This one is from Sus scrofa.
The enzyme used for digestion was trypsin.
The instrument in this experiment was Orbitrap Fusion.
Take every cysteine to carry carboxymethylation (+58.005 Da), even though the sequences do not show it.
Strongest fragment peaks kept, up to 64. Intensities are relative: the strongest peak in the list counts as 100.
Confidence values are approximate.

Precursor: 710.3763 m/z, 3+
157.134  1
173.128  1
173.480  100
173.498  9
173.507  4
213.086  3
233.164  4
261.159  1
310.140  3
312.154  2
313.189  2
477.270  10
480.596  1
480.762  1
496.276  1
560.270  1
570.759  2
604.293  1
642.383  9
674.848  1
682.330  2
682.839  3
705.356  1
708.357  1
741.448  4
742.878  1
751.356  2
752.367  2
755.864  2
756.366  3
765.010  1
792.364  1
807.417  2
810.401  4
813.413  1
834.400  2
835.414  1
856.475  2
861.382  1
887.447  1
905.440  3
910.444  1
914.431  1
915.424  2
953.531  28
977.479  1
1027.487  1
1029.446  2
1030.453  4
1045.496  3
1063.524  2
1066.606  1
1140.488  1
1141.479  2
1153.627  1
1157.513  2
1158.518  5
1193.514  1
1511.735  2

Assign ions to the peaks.
642.383 = y6, 741.448 = y7 +V, 856.475 = y8 +D, 953.531 = y9 +P, 477.270 = y9 2+, 1066.606 = y10 +L, 1153.627 = y11 +S, 313.189 = b3 +AIQ, 705.356 = b6 +TYQ, 834.400 = b7 +E, 905.440 = b8 +A, 1063.524 = b10 +AS, 560.270 = b5-NH3, 1045.496 = b10-H2O, 157.134 = a2, 312.154 = internal-PDV, 496.276 = internal-PADLV

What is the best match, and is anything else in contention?
AIQTYQEAASLPDVPADLVK [secure]

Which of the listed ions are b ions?
b3, b6, b7, b8 and b10.

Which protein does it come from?
Aspartyl/asparaginyl beta-hydroxylase (ASPH, A0A8D0UPP9), residues 446 to 465.

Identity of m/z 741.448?
m/z 741.448 represents y7, namely the last 7 residues (VPADLVK), charge 1+.